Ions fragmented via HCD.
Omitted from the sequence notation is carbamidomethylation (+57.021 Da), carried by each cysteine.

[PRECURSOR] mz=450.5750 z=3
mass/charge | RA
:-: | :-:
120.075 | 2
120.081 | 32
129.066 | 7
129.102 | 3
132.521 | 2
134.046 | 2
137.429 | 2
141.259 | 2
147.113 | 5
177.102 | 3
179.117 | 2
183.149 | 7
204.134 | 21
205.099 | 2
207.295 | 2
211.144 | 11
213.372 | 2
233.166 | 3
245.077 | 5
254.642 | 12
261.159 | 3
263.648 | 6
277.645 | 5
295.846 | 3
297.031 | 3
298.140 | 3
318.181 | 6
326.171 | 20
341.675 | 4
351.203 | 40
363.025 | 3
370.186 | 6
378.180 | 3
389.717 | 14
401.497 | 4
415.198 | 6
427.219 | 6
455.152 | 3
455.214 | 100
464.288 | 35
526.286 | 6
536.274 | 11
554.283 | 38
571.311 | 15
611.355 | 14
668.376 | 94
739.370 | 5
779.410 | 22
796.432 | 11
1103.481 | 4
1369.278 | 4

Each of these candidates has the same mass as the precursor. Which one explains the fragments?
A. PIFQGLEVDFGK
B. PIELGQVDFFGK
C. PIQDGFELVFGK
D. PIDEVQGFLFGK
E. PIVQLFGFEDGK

The answer is PIDEVQGFLFGK, option D.

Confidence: near certain, 99%
Assignments: {"b4": 455.21, "y6": 668.38, "y3": 351.20, "b5": 554.28, "y4": 464.29, "Imm-F": 120.08, "y7-NH3": 779.41, "y2": 204.13, "b3": 326.17, "y5": 611.36, "y7": 796.43, "b5-H2O": 536.27, "b2": 211.14, "a2": 183.15, "a4": 427.22, "internal GFL": 318.18, "a5": 526.29, "internal DE": 245.08, "y1": 147.11, "internal GF-CO": 177.10, "internal FL-CO": 233.17, "y1-H2O": 129.10, "internal FL": 261.16, "internal GF": 205.10}